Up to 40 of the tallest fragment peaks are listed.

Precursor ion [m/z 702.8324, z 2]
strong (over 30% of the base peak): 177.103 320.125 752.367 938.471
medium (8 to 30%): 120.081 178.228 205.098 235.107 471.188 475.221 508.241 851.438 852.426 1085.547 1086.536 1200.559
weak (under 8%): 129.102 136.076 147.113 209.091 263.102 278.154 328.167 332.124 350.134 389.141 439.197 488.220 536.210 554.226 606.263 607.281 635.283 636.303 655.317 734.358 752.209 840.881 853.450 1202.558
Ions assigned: 752.37 -> y6; 320.13 -> b3; 938.47 -> y8; 177.10 -> a2; 851.44 -> y7; 120.08 -> Imm-F; 1200.56 -> y10; 205.10 -> b2; 1085.55 -> y9; 475.22 -> int. PFTE; 508.24 -> y4; 235.11 -> int. FS; 332.12 -> int. DFS-H2O; 263.10 -> int. FD; 734.36 -> y6-H2O; 606.26 -> int. PFTEM; 635.28 -> b6-H2O; 278.15 -> y2; 129.10 -> y1-H2O; 147.11 -> y1; 536.21 -> b5-H2O; 554.23 -> b5; 655.32 -> y5; 350.13 -> int. DFS
Suggested sequence: GFDFSVPFTEMK
Match probability: 99%
Modified residues: none; Formula: C66H93N13O19S; Mass error: +5.1 ppm; Bond coverage: 9 of 11; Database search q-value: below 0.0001

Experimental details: Proteins were digested with trypsin. Data were collected with HCD fragmentation on Orbitrap Fusion Lumos.